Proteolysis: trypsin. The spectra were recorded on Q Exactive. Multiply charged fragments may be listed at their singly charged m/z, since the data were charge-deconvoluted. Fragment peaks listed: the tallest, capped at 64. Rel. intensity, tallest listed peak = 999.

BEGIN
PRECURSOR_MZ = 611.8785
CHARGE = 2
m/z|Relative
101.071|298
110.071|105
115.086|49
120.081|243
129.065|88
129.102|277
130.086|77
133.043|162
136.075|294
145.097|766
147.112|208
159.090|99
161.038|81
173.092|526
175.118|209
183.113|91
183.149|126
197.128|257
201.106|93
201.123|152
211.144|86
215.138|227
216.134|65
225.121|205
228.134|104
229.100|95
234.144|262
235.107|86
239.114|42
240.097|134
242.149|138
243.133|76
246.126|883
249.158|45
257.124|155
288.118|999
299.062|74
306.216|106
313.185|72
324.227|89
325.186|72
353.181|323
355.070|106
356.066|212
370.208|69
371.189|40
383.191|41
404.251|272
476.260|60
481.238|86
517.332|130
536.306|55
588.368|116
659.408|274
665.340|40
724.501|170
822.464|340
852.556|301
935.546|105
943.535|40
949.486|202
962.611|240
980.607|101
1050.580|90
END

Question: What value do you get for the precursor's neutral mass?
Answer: 1221.742 Da, where the mass equals 2 times (m/z − 1.00728).

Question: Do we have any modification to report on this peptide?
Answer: None to report.

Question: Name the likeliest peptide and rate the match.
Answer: ELQQIPILLR - almost certain, 99%

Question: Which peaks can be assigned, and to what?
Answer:
101.071,imm(Q)
175.118,y1
215.138,a2
225.121,b2-H2O
243.133,b2
306.216,y5++
353.181,b3-H2O
371.189,b3
481.238,b4-H2O
724.501,y6
822.464,b7
852.556,y7
935.546,b8
980.607,y8